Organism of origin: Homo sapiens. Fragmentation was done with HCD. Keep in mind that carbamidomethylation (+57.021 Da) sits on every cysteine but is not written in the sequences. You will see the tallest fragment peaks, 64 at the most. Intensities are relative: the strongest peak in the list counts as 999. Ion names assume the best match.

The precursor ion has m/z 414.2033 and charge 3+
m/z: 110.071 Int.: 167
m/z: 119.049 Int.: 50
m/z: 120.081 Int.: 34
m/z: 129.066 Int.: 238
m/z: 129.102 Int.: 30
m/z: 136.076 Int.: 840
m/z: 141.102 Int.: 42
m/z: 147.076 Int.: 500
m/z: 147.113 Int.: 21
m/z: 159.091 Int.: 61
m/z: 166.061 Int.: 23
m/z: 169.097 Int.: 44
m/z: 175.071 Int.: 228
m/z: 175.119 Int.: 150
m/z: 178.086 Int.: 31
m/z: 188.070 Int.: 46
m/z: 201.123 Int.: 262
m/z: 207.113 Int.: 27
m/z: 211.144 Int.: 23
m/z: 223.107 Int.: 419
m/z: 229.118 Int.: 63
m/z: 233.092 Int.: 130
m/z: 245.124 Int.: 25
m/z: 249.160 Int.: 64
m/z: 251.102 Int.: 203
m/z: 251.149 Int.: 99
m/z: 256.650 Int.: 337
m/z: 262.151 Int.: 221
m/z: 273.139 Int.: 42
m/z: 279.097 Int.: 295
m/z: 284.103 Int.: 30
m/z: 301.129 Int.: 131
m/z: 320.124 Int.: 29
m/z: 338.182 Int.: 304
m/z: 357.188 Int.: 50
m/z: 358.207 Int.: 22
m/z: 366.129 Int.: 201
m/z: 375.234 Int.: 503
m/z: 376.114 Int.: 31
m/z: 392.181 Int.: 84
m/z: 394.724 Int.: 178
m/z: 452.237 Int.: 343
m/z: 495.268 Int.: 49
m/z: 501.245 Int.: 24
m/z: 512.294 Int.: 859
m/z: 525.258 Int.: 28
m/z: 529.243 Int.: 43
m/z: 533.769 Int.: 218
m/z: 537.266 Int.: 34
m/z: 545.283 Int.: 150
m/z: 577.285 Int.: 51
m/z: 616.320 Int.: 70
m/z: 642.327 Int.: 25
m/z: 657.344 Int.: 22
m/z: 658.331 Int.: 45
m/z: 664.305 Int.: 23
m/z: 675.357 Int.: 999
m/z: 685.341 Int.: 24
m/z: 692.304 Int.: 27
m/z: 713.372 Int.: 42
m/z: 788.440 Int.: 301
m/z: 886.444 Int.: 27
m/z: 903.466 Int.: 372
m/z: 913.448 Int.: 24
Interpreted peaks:
m/z 175.12: y1 +R
m/z 262.15: y2 +S
m/z 375.23: y3 +L
m/z 512.29: y4 +H
m/z 256.65: y4^2
m/z 675.36: y5 +Y
m/z 338.18: y5^2
m/z 788.44: y6 +I
m/z 394.72: y6^2
m/z 903.47: y7 +D
m/z 452.24: y7^2
m/z 533.77: y8^2 +Y
m/z 577.29: y9^2 +S
m/z 175.07: b2 +SS
m/z 245.12: y2-NH3
m/z 358.21: y3-NH3
m/z 495.27: y4-NH3
m/z 657.34: y5-H2O
m/z 658.33: y5-NH3
m/z 886.44: y7-NH3
m/z 525.26: y8-NH3^2
m/z 320.12: b3-H2O
m/z 147.08: a2
m/z 201.12: internal LS
m/z 223.11: internal SY-CO
m/z 229.12: internal DI
m/z 233.09: internal SY-H2O
m/z 251.10: internal SY
m/z 251.15: internal HL
m/z 279.10: internal YD
m/z 301.13: internal YH
m/z 366.13: internal SYD
m/z 392.18: internal YDI
m/z 501.25: internal YHLS
m/z 529.24: internal DIYH
m/z 110.07: H immonium
m/z 136.08: Y immonium
Possible identities:
1) SSYDIYHLSR: 99%
Modifications: none
Formula: C55H81N15O18
Mass error: -0.3 ppm
Bond coverage: 9 of 9
Organism: Homo sapiens
Residues the ladder does not order: none